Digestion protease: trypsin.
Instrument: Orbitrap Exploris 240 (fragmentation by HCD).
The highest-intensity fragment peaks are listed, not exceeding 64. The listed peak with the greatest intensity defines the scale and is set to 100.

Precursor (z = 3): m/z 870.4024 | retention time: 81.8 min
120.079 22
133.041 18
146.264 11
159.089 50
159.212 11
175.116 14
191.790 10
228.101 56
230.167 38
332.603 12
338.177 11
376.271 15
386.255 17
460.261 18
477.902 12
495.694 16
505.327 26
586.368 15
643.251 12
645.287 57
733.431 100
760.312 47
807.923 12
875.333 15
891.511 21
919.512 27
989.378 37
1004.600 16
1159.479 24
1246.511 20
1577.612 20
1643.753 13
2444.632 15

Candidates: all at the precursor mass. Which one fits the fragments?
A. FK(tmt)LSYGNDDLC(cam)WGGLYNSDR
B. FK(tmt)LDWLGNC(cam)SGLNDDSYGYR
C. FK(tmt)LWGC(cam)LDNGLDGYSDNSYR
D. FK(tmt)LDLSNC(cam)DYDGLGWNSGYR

B.

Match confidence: 99%
Peak identities: 175.116 -> y1; 338.177 -> y2; 645.287 -> y5; 760.312 -> y6; 875.333 -> y7; 989.378 -> y8; 1159.479 -> y10; 1246.511 -> y11; 1577.612 -> y14; 505.327 -> b2; 733.431 -> b4; 919.512 -> b5; 460.261 -> b5²⁺; 891.511 -> a5; 586.368 -> int K(tmt)LD; 120.079 -> immonium F; 133.041 -> immonium C(cam); 159.089 -> immonium W; 230.167 -> intact tag